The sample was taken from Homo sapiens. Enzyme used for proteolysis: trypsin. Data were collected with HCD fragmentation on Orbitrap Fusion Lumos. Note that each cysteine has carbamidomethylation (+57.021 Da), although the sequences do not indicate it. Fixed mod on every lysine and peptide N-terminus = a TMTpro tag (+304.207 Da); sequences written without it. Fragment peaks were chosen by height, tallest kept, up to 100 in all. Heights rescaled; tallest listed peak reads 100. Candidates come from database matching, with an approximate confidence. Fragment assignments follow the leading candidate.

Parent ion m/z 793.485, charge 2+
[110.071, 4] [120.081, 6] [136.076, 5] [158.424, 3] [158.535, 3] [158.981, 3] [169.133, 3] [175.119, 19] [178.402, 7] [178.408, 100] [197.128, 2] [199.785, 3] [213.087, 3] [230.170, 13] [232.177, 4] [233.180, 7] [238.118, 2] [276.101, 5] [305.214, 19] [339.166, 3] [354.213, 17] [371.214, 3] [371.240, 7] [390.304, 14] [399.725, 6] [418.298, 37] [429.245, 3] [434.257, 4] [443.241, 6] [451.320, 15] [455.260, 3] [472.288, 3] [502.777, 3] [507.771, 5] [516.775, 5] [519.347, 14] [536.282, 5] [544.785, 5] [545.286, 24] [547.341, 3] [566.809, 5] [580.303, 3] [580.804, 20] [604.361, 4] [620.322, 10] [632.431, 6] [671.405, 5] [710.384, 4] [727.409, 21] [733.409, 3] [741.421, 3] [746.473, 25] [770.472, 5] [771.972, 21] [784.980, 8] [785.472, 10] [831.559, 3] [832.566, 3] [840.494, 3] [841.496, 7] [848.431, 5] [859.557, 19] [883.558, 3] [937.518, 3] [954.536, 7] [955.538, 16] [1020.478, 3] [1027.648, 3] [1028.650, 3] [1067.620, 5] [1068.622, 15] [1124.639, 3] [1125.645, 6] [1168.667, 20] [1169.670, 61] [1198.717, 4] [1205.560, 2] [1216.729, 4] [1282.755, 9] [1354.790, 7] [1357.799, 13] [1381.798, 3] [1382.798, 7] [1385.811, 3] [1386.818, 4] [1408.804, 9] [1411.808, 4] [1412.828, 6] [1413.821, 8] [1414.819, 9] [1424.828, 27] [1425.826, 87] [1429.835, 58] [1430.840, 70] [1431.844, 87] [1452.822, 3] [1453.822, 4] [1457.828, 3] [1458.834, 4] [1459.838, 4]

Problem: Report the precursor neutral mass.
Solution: First m/z − 1.00728, then × 2: 1584.955 Da.

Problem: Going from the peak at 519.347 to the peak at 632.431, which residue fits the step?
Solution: Delta = 113.084; match: leucine or isoleucine (L/I) (residue mass 113.084).

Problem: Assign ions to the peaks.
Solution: y1 +R (175.119); y3 +PV (371.240); y4 +T (472.288); y7 +PAS (727.409); y8 +L (840.494); y9 +N (954.536); y10 +L (1067.620); y11 +T (1168.667); b1 +I (418.298); b2 +T (519.347); b3 +L (632.431); b4 +N (746.473); b5 +L (859.557); b7 +PA (1027.648); y3-NH3 (354.213); y4-NH3 (455.260); y7-NH3 (710.384); y9-NH3 (937.518); a1 (390.304); a5 (831.559); whole tag (305.214); b7 M+1 (1028.650)

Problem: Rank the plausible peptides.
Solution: ITLNLPASTPVR (0.99)

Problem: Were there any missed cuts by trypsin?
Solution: Count: 0.

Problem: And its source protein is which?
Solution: Ubiquitin carboxyl-terminal hydrolase 47 (USP47, Q96K76), residues 60 to 71.